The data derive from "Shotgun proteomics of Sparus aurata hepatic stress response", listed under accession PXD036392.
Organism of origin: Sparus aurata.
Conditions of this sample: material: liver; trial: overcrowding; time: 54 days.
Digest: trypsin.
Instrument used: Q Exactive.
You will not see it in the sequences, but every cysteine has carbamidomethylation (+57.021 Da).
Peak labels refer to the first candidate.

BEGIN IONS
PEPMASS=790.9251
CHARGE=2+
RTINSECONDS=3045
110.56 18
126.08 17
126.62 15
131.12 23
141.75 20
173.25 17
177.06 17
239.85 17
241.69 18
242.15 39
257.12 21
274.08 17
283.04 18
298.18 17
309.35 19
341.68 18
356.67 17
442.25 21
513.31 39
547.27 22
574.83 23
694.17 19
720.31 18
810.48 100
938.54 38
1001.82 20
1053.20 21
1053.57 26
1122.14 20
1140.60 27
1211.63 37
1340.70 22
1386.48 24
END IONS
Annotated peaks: 810.48 [y7], 513.31 [y4], 242.15 [b2], 938.54 [y8], 1211.63 [y11], 1140.60 [y10], 1053.57 [y9], 298.18 [internal PLS]
Sequence: IQQASDQPLSPQLR
P(correct): 99%
Modified residues: none | Formula: C67H113N21O23 | Calculated mass: 1579.8318 Da | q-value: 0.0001 | Source protein: long-chain-fatty-acid--CoA ligase (LOC115579707, A0A671Y3E7) | Position in protein: 212-225 | Neutral mass: 1579.836 Da | Order not shown by the fragments: I1-Q2, P8-S10, P11-R14